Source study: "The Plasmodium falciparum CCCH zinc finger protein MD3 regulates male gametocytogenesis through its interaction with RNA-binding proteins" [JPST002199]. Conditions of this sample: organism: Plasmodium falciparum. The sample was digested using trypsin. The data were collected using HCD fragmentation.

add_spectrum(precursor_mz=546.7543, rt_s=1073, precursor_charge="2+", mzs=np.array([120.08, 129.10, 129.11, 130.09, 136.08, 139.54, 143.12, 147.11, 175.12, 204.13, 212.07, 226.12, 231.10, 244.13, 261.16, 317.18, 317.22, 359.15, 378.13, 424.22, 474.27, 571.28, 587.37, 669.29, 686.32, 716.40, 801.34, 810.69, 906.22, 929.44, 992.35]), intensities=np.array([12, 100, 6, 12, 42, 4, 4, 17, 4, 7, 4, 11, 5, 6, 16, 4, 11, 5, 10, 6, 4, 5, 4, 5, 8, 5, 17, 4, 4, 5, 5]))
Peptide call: YKDDFYNK (confident, 99%)
Mods: none
Calculated mass: 1091.4924 Da
Precursor error: +1.5 ppm
Explained intensity: 74%
Bonds covered: 7 of 7
Marked peaks:
ion	m/z
imm. F	120.08
y1-H2O+	129.10
y1-NH3+	130.09
imm. Y	136.08
y1+	147.11
y2-NH3+	244.13
y2+	261.16
internal-DDF	378.13
y3+	424.22
y4+	571.28
b5+	669.29
y5+	686.32
y6+	801.34
y7+	929.44